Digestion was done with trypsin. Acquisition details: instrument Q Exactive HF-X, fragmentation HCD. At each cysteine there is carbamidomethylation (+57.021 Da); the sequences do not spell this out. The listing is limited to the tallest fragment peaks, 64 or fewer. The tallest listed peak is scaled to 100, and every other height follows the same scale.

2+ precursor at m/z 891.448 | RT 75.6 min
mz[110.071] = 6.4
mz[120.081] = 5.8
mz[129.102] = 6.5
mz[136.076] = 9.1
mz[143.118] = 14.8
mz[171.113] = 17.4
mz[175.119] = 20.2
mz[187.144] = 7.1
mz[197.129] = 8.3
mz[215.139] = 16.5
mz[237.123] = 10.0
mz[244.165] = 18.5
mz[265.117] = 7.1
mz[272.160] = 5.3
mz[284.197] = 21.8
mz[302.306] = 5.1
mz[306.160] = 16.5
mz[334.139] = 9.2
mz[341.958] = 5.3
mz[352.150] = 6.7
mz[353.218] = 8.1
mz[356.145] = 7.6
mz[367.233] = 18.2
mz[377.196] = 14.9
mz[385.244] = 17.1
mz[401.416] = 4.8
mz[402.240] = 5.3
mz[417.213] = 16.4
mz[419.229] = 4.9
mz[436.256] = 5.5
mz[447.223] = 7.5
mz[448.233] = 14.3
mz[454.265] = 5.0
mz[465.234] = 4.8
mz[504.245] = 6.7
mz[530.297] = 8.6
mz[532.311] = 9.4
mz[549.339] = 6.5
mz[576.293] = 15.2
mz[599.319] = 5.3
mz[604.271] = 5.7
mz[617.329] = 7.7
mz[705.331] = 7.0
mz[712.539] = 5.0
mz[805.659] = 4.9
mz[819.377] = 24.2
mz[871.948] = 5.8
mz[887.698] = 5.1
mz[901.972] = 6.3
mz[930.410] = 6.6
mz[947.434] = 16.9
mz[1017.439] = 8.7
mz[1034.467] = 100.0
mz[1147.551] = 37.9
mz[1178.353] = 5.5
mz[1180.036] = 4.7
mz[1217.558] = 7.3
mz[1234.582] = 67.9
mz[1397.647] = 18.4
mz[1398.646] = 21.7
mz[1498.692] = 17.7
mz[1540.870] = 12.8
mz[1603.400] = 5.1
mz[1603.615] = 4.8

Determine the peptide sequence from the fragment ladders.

Precursor: m/z 891.448; charge: 2+; neutral mass: 1780.881 Da.

y series from the C-terminal end, starting value H2O + H+ (19.018):
y1 175.119: +156.101 = R
y2 306.160: +131.041 = M
y3 377.196: +71.036 = A
y4 448.233: +71.037 = A
y5 576.293: +128.060 = Q
y6 705.331: +129.038 = E
y7 819.377: +114.046 = N
y8 947.434: +128.057 = Q
y9 1034.467: +87.033 = S
y10 1147.551: +113.084 = L/I
y11 1234.582: +87.031 = S
y12 1397.647: +163.065 = Y
y13 1498.692: +101.045 = T
From the end of the y ladder to the whole peptide (MH+): 283.20 = residues not identified by this step

b ladder (N-terminus first), start = proton (1.007):
b2 171.113: +170.106 = a gap (could be A + V, or G + L/I, in either order)
b3 284.197: +113.084 = L/I
b4 385.244: +101.047 = T

Partial sequence: [gap 170.106]LTYSLSQNEQAAMR. Each L may be isoleucine.

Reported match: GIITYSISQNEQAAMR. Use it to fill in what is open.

Gap 170.106 -> GI (170.106)
Whole peptide: calculated 1780.878 Da, measured 1780.881.

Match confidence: high
Interpreted peaks: imm. Y (136.076); a2 (143.118); b2 (171.113); y1 (175.119); internal IT-CO (187.144); internal IT-H2O (197.129); internal IT (215.139); internal TY-CO (237.123); internal TY (265.117); b3 (284.197); y2 (306.160); internal TYS-H2O (334.139); internal TYS (352.150); b4-H2O (367.233); y3 (377.196); b4 (385.244); y4 (448.233); internal ITYS (465.234); b5-H2O (530.297); y5 (576.293); b6-H2O (617.329); y6 (705.331); y7 (819.377); y8-NH3 (930.410); y8 (947.434); y9-NH3 (1017.439); y9 (1034.467); y10 (1147.551); y11-NH3 (1217.558); y11 (1234.582); y12 (1397.647); y12 isotope (1398.646); y13 (1498.692)